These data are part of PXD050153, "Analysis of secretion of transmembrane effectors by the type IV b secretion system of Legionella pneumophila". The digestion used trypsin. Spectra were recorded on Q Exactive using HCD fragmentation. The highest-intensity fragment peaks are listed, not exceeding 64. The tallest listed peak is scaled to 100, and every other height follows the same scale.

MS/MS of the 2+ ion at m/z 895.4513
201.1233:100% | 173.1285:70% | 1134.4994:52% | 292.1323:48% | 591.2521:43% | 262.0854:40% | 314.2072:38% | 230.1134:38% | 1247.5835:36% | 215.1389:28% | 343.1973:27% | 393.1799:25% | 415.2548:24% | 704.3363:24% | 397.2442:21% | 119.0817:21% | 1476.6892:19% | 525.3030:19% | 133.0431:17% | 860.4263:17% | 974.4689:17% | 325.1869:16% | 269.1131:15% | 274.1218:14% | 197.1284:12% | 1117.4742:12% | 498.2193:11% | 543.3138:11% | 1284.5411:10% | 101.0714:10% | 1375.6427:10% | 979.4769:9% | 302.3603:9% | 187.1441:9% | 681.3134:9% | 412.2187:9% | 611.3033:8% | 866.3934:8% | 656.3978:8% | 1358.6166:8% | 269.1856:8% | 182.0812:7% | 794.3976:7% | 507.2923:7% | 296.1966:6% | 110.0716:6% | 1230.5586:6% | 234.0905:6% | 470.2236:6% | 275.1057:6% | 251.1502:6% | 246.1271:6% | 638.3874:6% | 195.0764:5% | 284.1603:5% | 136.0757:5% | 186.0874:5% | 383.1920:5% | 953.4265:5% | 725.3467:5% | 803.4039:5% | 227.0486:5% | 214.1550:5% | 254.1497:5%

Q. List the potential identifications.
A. SIITQIC[Carbamidomethyl]NGVLHGQSY (99%)

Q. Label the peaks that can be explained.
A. 201.1233 -> b2+; 173.1285 -> a2+; 1134.4994 -> y10+; 591.2521 -> y5+; 314.2072 -> b3+; 230.1134 -> int TQ; 1247.5835 -> y11+; 215.1389 -> int IT; 343.1973 -> int ITQ; 415.2548 -> b4+; 704.3363 -> y6+; 397.2442 -> b4-H2O+; 1476.6892 -> y13+; 525.3030 -> b5-H2O+; 133.0431 -> C(cam) immonium; 860.4263 -> y8+; 974.4689 -> y9+; 325.1869 -> int ITQ-H2O; 269.1131 -> y2+; 274.1218 -> int IC[Carbamidomethyl]; 197.1284 -> int IT-H2O; 1117.4742 -> y10-NH3+; 543.3138 -> b5+; 101.0714 -> Q immonium; 1375.6427 -> y12+; 187.1441 -> int IT-CO; 656.3978 -> b6+; 1358.6166 -> y12-NH3+; 182.0812 -> y1+; 296.1966 -> b3-H2O+; 110.0716 -> H immonium; 1230.5586 -> y11-NH3+; 251.1502 -> int LH; 246.1271 -> int IC[Carbamidomethyl]-CO; 638.3874 -> b6-H2O+; 136.0757 -> Y immonium; 186.0874 -> int GQ; 803.4039 -> y7+

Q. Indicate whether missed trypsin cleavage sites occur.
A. Zero missed sites.

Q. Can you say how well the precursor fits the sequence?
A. Taking 895.4487 as the calculated m/z, the error equals +2.9 ppm.

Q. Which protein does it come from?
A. Adenosine monophosphate-protein hydrolase SidD (sidD, Q5ZSQ2), residues 39 to 54.